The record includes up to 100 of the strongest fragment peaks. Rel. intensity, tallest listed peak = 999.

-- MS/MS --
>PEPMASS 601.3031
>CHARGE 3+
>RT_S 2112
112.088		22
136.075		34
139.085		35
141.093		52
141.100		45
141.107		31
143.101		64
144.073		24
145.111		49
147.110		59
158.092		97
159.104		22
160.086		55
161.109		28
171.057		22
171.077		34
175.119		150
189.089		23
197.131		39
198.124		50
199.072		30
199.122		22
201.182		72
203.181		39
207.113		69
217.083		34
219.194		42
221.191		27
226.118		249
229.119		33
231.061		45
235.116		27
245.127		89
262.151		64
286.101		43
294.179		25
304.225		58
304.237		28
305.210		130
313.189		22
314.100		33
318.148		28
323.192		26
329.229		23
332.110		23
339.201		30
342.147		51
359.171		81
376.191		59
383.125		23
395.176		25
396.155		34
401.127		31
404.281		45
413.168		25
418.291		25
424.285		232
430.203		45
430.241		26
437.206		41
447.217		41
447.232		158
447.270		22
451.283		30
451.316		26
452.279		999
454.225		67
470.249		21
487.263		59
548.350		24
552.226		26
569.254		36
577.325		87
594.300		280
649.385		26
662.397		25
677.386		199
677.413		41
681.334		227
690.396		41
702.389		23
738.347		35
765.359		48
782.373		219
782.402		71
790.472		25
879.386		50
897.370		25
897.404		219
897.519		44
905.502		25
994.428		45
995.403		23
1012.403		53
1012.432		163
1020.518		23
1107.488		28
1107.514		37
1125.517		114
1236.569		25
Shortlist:
1. [iTRAQ8plex]-FPQLDDTSFANSR - 99%
Mods: an iTRAQ 8-plex tag on the N-terminus
Molecular formula: C72[13C]7H120N21[15N]O26
Monoisotopic mass: 1800.8949 Da
Mass error: -4.1 ppm
Explained intensity: 66%
Cleavages seen: 11 of 12
Observed mass: 1800.887 Da
Marked peaks: {"175.119": "y1 +R", "262.151": "y2 +S", "376.191": "y3 +N", "447.232": "y4 +A", "594.300": "y5 +F", "681.334": "y6 +S", "782.373": "y7 +T", "897.404": "y8 +D", "1012.432": "y9 +D", "1125.517": "y10 +L", "452.279": "b1 +[iTRAQ8plex]-F", "677.386": "b3 +PQ", "790.472": "b4 +L", "905.502": "b5 +D", "1020.518": "b6 +D", "158.092": "y1-NH3", "245.127": "y2-NH3", "359.171": "y3-NH3", "430.203": "y4-NH3", "765.359": "y7-NH3", "879.386": "y8-H2O", "994.428": "y9-H2O", "995.403": "y9-NH3", "1107.514": "y10-H2O", "1236.569": "y11-NH3", "424.285": "a1", "649.385": "a3", "198.124": "internal-PQ-CO", "199.072": "internal-DT-H2O", "217.083": "internal-DT", "226.118": "internal-PQ", "229.119": "internal-LD", "231.061": "internal-DD", "314.100": "internal-DDT-H2O", "332.110": "internal-DDT", "339.201": "internal-PQL", "569.254": "internal-PQLDD", "112.088": "imm. R-NH3", "305.210": "whole tag"}

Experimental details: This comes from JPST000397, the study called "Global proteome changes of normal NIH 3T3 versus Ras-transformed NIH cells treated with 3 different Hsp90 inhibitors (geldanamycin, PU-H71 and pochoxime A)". Organism: Mus musculus. The sample: material: cultured fibroblast cells; time: 24 h treatment; medium: DMEM with 10% fetal bovine serum; mixed in run: normal NIH-3T3 and Ras-transformed NIH-3T3 cells treated with vehicle (DMSO), geldanamycin, PU-H71 or pochoxime A. Digest: trypsin. The instrument in this experiment was TripleTOF 5600.